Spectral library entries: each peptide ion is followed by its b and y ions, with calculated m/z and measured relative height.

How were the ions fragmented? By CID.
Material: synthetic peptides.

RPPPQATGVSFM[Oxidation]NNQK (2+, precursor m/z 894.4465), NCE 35
254.161 = 0.143 [b(2)]
275.171 = 0.060 [y(2)]
351.214 = 0.015 [b(3)]
389.214 = 0.159 [y(3)]
403.219 = 0.027 [b(8)++]
448.267 = 0.008 [b(4)]
452.754 = 0.018 [b(9)++]
496.270 = 0.009 [b(10)++]
503.257 = 0.281 [y(4)]
520.745 = 0.026 [y(9)++]
571.269 = 0.049 [y(10)++]
576.325 = 0.329 [b(5)]
643.322 = 0.088 [b(12)++]
647.362 = 0.302 [b(6)]
650.293 = 0.216 [y(5)]
700.343 = 0.039 [b(13)++]
748.410 = 0.432 [b(7)]
797.361 = 0.274 [y(6)]
805.432 = 0.258 [b(8)]
816.396 = 0.336 [y(15)++]
821.394 = 0.915 [b(15)++]
884.393 = 0.310 [y(7)]
904.500 = 1.000 [b(9)]
983.461 = 0.098 [y(8)]
991.532 = 0.397 [b(10)]
1040.483 = 0.177 [y(9)]
1138.600 = 0.633 [b(11)]
1141.531 = 0.200 [y(10)]
1212.568 = 0.076 [y(11)]
1285.636 = 0.457 [b(12)]
1340.626 = 0.011 [y(12)]
1399.679 = 0.210 [b(13)]
1437.679 = 0.119 [y(13)]
1513.722 = 0.203 [b(14)]
1534.732 = 0.408 [y(14)]
1631.785 = 0.039 [y(15)]
1641.780 = 0.074 [b(15)]

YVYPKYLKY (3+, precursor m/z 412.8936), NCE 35
182.081 = 0.026 [y(1)]
212.134 = 0.001 [y(3)++]
263.139 = 0.099 [b(2)]
293.665 = 0.035 [y(4)++]
310.176 = 0.007 [y(2)]
326.179 = 0.011 [b(5)++]
357.713 = 0.025 [y(5)++]
406.239 = 0.075 [y(6)++]
407.710 = 0.010 [b(6)++]
423.260 = 0.011 [y(3)]
426.202 = 0.005 [b(3)]
487.771 = 1.000 [y(7)++]
523.255 = 0.004 [b(4)]
528.300 = 0.002 [b(8)++]
537.305 = 0.284 [y(8)++]
586.324 = 0.026 [y(4)]
651.350 = 0.005 [b(5)]
714.419 = 0.004 [y(5)]
811.471 = 0.027 [y(6)]
814.413 = 0.002 [b(6)]
927.497 = 0.002 [b(7)]
974.535 = 0.001 [y(7)]

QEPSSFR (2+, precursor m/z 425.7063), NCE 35
175.119 = 0.033 [y(1)]
258.108 = 0.114 [b(2)]
297.156 = 1.000 [y(5)++]
322.187 = 0.081 [y(2)]
355.161 = 0.005 [b(3)]
361.677 = 0.006 [y(6)++]
409.219 = 0.080 [y(3)]
442.193 = 0.001 [b(4)]
496.251 = 0.040 [y(4)]
529.225 = 0.005 [b(5)]
593.304 = 0.313 [y(5)]
676.294 = 0.003 [b(6)]
722.347 = 0.003 [y(6)]

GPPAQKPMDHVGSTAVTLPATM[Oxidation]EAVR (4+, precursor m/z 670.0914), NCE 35
252.134 = 0.001 [b(3)]
274.187 = 0.033 [y(2)]
290.166 = 0.001 [b(6)++]
311.155 = 0.005 [y(5)++]
323.171 = 0.003 [b(4)]
338.692 = 0.004 [b(7)++]
345.224 = 0.013 [y(3)]
361.679 = 0.011 [y(6)++]
397.197 = 0.004 [y(7)++]
405.869 = 0.004 [b(12)+++]
445.724 = 0.495 [y(8)++]
451.230 = 0.004 [b(5)]
461.726 = 0.004 [b(9)++]
474.267 = 0.041 [y(4)]
492.242 = 0.015 [b(15)+++]
502.266 = 0.073 [y(9)++]
525.265 = 0.030 [b(16)+++]
530.256 = 0.015 [b(10)++]
558.947 = 0.268 [b(17)+++]
579.325 = 0.021 [b(6)]
596.642 = 0.064 [b(18)+++]
602.324 = 0.009 [y(11)++]
608.301 = 0.028 [b(12)++]
621.302 = 0.056 [y(5)]
624.316 = 0.016 [y(18)+++]
628.993 = 0.073 [b(19)+++]
637.842 = 0.036 [y(12)++]
651.817 = 0.306 [b(13)++]
667.996 = 0.001 [y(19)+++]
676.378 = 0.003 [b(7)]
686.354 = 0.026 [b(21)+++]
688.366 = 0.010 [y(13)++]
700.347 = 0.010 [y(20)+++]
702.340 = 0.009 [b(14)++]
722.350 = 0.083 [y(6)]
735.366 = 0.024 [b(22)+++]
737.859 = 0.091 [b(15)++]
760.393 = 0.017 [y(15)++]
778.380 = 0.057 [b(23)+++]
785.731 = 0.011 [y(22)+++]
787.393 = 0.178 [b(16)++]
793.387 = 0.153 [y(7)]
802.059 = 0.173 [b(24)+++]
807.418 = 0.017 [b(8)]
809.410 = 0.034 [y(23)+++]
835.082 = 0.153 [b(25)+++]
837.917 = 0.548 [b(17)++]
878.457 = 0.004 [y(17)++]
890.440 = 1.000 [y(8)]
894.459 = 0.897 [b(18)++]
922.445 = 0.009 [b(9)]
942.985 = 0.009 [b(19)++]
978.504 = 0.028 [b(20)++]
1001.490 = 0.005 [y(19)++]
1003.524 = 0.010 [y(9)]
1029.028 = 0.011 [b(21)++]
1059.504 = 0.002 [b(10)]
1102.546 = 0.002 [b(22)++]
1104.572 = 0.009 [y(10)]
1158.572 = 0.001 [b(11)]
1178.093 = 0.001 [y(22)++]
1202.585 = 0.004 [b(24)++]
1203.640 = 0.005 [y(11)]
1213.612 = 0.002 [y(23)++]
1252.120 = 0.001 [b(25)++]
1310.665 = 0.001 [y(25)++]

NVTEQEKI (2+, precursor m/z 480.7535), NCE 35
132.102 = 0.001 [y(1)]
214.119 = 0.263 [b(2)]
259.153 = 0.001 [y(4)++]
260.197 = 0.039 [y(2)]
315.166 = 0.032 [b(3)]
323.674 = 0.001 [y(5)++]
374.198 = 0.009 [y(6)++]
389.239 = 0.025 [y(3)]
415.206 = 0.088 [b(7)++]
423.732 = 0.032 [y(7)++]
444.209 = 0.034 [b(4)]
517.298 = 0.038 [y(4)]
572.267 = 0.016 [b(5)]
646.341 = 0.091 [y(5)]
701.310 = 0.082 [b(6)]
747.388 = 1.000 [y(6)]
829.405 = 0.118 [b(7)]
846.457 = 0.006 [y(7)]

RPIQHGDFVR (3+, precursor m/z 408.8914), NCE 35
127.584 = 0.004 [b(2)++]
175.119 = 0.086 [y(1)]
184.126 = 0.002 [b(3)++]
211.132 = 0.013 [y(3)++]
248.156 = 0.031 [b(4)++]
254.161 = 0.105 [b(2)]
268.645 = 0.001 [y(4)++]
274.187 = 0.038 [y(2)]
297.156 = 0.003 [y(5)++]
316.685 = 0.319 [b(5)++]
345.196 = 0.184 [b(6)++]
365.685 = 0.543 [y(6)++]
367.245 = 0.208 [b(3)]
402.709 = 0.331 [b(7)++]
421.256 = 0.355 [y(3)]
429.714 = 0.009 [y(7)++]
476.243 = 0.151 [b(8)++]
486.257 = 0.024 [y(8)++]
495.304 = 0.831 [b(4)]
525.778 = 0.041 [b(9)++]
534.783 = 0.177 [y(9)++]
536.283 = 0.280 [y(4)]
593.304 = 1.000 [y(5)]
632.363 = 0.012 [b(5)]
689.384 = 0.003 [b(6)]
730.363 = 0.169 [y(6)]
804.411 = 0.005 [b(7)]
858.422 = 0.013 [y(7)]
951.480 = 0.003 [b(8)]
971.506 = 0.004 [y(8)]
1068.558 = 0.002 [y(9)]

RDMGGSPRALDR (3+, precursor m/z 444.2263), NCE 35
175.119 = 0.192 [y(1)]
202.092 = 0.001 [b(3)++]
202.119 = 0.001 [y(3)++]
259.113 = 0.001 [b(5)++]
272.135 = 0.055 [b(2)]
290.146 = 0.012 [y(2)]
302.629 = 0.004 [b(6)++]
351.155 = 0.002 [b(7)++]
364.214 = 0.040 [y(6)++]
403.176 = 0.040 [b(3)]
403.230 = 0.040 [y(3)]
407.730 = 0.007 [y(7)++]
429.206 = 0.060 [b(8)++]
436.241 = 0.010 [y(8)++]
460.197 = 0.013 [b(4)]
464.725 = 0.045 [b(9)++]
464.752 = 0.045 [y(9)++]
474.267 = 0.082 [y(4)]
517.219 = 0.048 [b(5)]
521.267 = 0.064 [b(10)++]
530.272 = 0.248 [y(10)++]
578.780 = 1.000 [b(11)++]
587.785 = 0.258 [y(11)++]
604.251 = 0.090 [b(6)]
630.368 = 0.001 [y(5)]
701.304 = 0.004 [b(7)]
727.421 = 0.001 [y(6)]
814.453 = 0.001 [y(7)]
857.405 = 0.001 [b(8)]
871.474 = 0.001 [y(8)]
928.442 = 0.001 [b(9)]
928.496 = 0.001 [y(9)]
1041.526 = 0.001 [b(10)]

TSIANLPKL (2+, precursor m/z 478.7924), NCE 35
189.087 = 0.261 [b(2)]
235.670 = 0.001 [y(4)++]
260.197 = 0.108 [y(2)]
292.692 = 0.002 [y(5)++]
302.171 = 0.103 [b(3)]
328.211 = 0.011 [y(6)++]
357.250 = 0.893 [y(3)]
373.208 = 0.139 [b(4)]
384.753 = 0.354 [y(7)++]
413.245 = 0.053 [b(8)++]
428.269 = 0.051 [y(8)++]
470.334 = 0.305 [y(4)]
487.251 = 0.055 [b(5)]
584.377 = 0.494 [y(5)]
600.335 = 0.237 [b(6)]
655.414 = 1.000 [y(6)]
697.388 = 0.042 [b(7)]
768.498 = 0.918 [y(7)]
825.483 = 0.060 [b(8)]
855.530 = 0.057 [y(8)]

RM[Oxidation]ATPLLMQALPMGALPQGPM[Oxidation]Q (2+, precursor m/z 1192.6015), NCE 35
375.181 = 0.004 [b(3)]
391.165 = 0.033 [y(3)]
448.186 = 0.072 [y(4)]
476.229 = 0.031 [b(4)]
573.281 = 0.001 [b(5)]
576.245 = 0.011 [y(5)]
670.365 = 0.005 [b(12)++]
673.297 = 0.747 [y(6)]
686.365 = 0.026 [b(6)]
764.396 = 0.001 [b(14)++]
786.381 = 0.124 [y(7)]
799.449 = 0.063 [b(7)]
856.456 = 0.002 [b(16)++]
857.419 = 0.011 [y(8)]
914.440 = 0.050 [y(9)]
930.490 = 0.081 [b(8)]
969.012 = 0.006 [b(18)++]
997.523 = 0.010 [b(19)++]
1045.480 = 0.015 [y(10)]
1058.549 = 0.083 [b(9)]
1119.567 = 0.067 [b(21)++]
1129.586 = 0.147 [b(10)]
1142.533 = 0.989 [y(11)]
1242.670 = 1.000 [b(11)]
1255.617 = 0.099 [y(12)]
1326.654 = 0.038 [y(13)]
1339.723 = 0.014 [b(12)]
1454.713 = 0.039 [y(14)]
1470.763 = 0.077 [b(13)]
1527.784 = 0.026 [b(14)]
1585.754 = 0.040 [y(15)]
1598.822 = 0.125 [b(15)]
1698.838 = 0.018 [y(16)]
1711.906 = 0.693 [b(16)]
1808.958 = 0.006 [b(17)]
1811.922 = 0.002 [y(17)]
1908.974 = 0.040 [y(18)]
1937.017 = 0.066 [b(18)]
1994.038 = 0.032 [b(19)]

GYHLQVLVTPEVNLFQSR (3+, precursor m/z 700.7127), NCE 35
221.092 = 0.002 [b(2)]
236.121 = 0.005 [b(4)++]
262.151 = 0.058 [y(2)]
269.143 = 0.013 [y(4)++]
300.150 = 0.003 [b(5)++]
325.685 = 0.009 [y(5)++]
349.685 = 0.007 [b(6)++]
358.151 = 0.008 [b(3)]
382.706 = 0.016 [y(6)++]
390.210 = 0.096 [y(3)]
406.227 = 0.008 [b(7)++]
432.240 = 0.039 [y(7)++]
455.761 = 0.076 [b(8)++]
471.235 = 0.012 [b(4)]
506.285 = 0.333 [b(9)++]
537.278 = 0.536 [y(4)]
545.288 = 1.000 [y(9)++]
554.811 = 0.018 [b(10)++]
595.812 = 0.184 [y(10)++]
599.294 = 0.018 [b(5)]
619.332 = 0.123 [b(11)++]
645.346 = 0.046 [y(11)++]
650.362 = 0.087 [y(5)]
668.867 = 0.204 [b(12)++]
698.362 = 0.002 [b(6)]
725.888 = 0.153 [b(13)++]
751.422 = 0.009 [y(13)++]
764.405 = 0.229 [y(6)]
782.430 = 0.677 [b(14)++]
811.446 = 0.047 [b(7)]
855.964 = 0.114 [b(15)++]
863.473 = 0.062 [y(7)]
910.515 = 0.179 [b(8)]
919.994 = 0.155 [b(16)++]
940.523 = 0.004 [y(16)++]
963.510 = 0.086 [b(17)++]
992.516 = 0.035 [y(8)]
1011.562 = 0.384 [b(9)]
1089.569 = 0.292 [y(9)]
1108.615 = 0.001 [b(10)]
1190.616 = 0.057 [y(10)]
1237.658 = 0.021 [b(11)]
1289.685 = 0.005 [y(11)]
1336.726 = 0.004 [b(12)]

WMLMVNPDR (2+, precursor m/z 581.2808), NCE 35
175.119 = 0.052 [y(1)]
251.124 = 0.018 [y(4)++]
290.146 = 0.253 [y(2)]
300.659 = 0.024 [y(5)++]
318.127 = 0.325 [b(2)]
366.179 = 0.011 [y(6)++]
387.199 = 0.134 [y(3)]
422.721 = 0.040 [y(7)++]
431.211 = 0.194 [b(3)]
488.241 = 0.095 [y(8)++]
501.242 = 0.374 [y(4)]
562.252 = 0.419 [b(4)]
600.310 = 0.351 [y(5)]
661.320 = 0.208 [b(5)]
731.350 = 0.429 [y(6)]
775.363 = 0.068 [b(6)]
844.435 = 1.000 [y(7)]
872.416 = 0.033 [b(7)]
975.475 = 0.032 [y(8)]
987.443 = 0.096 [b(8)]

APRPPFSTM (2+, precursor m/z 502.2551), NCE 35
150.058 = 0.184 [y(1)]
169.097 = 0.033 [b(2)]
251.106 = 0.499 [y(2)]
260.156 = 0.029 [b(5)++]
325.198 = 0.410 [b(3)]
333.690 = 0.069 [b(6)++]
338.138 = 0.117 [y(3)]
377.206 = 0.074 [b(7)++]
418.210 = 0.015 [y(7)++]
422.251 = 0.035 [b(4)]
427.730 = 1.000 [b(8)++]
466.737 = 0.283 [y(8)++]
519.304 = 0.012 [b(5)]
582.259 = 0.024 [y(5)]
666.372 = 0.901 [b(6)]
679.312 = 0.486 [y(6)]
753.404 = 0.807 [b(7)]
835.413 = 0.086 [y(7)]
854.452 = 0.771 [b(8)]
932.466 = 0.012 [y(8)]

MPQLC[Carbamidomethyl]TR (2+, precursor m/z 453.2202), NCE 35
175.119 = 0.023 [y(1)]
229.101 = 0.034 [b(2)]
275.144 = 0.001 [y(4)++]
276.167 = 0.102 [y(2)]
339.174 = 0.100 [y(5)++]
357.159 = 0.060 [b(3)]
387.700 = 1.000 [y(6)++]
436.197 = 0.166 [y(3)]
470.243 = 0.037 [b(4)]
549.281 = 0.185 [y(4)]
630.274 = 0.016 [b(5)]
677.340 = 0.253 [y(5)]
731.321 = 0.008 [b(6)]
774.393 = 0.298 [y(6)]